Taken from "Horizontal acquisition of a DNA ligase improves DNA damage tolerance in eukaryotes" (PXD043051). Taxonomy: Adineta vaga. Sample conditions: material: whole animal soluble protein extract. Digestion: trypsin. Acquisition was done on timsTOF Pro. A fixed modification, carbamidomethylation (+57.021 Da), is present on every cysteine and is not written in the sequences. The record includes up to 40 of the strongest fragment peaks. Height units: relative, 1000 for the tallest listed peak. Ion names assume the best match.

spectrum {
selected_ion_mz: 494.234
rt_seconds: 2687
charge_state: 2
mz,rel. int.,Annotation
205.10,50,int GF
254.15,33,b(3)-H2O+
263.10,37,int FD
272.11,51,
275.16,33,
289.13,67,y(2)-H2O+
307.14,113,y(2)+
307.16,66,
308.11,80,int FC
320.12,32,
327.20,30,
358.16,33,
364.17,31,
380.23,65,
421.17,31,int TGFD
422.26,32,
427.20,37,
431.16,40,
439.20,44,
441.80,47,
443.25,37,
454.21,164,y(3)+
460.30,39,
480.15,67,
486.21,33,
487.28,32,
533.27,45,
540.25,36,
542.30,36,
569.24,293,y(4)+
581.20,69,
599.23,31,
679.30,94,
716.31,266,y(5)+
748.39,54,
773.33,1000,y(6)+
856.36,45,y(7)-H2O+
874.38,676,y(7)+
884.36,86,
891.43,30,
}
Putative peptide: LTGFDFCK
Confidence in the match: 99%
Formula: C45H66N10O13S
Theoretical neutral mass: 986.4532 Da
Intensity explained: 70%
Order not fixed by the main ion series: C7-K8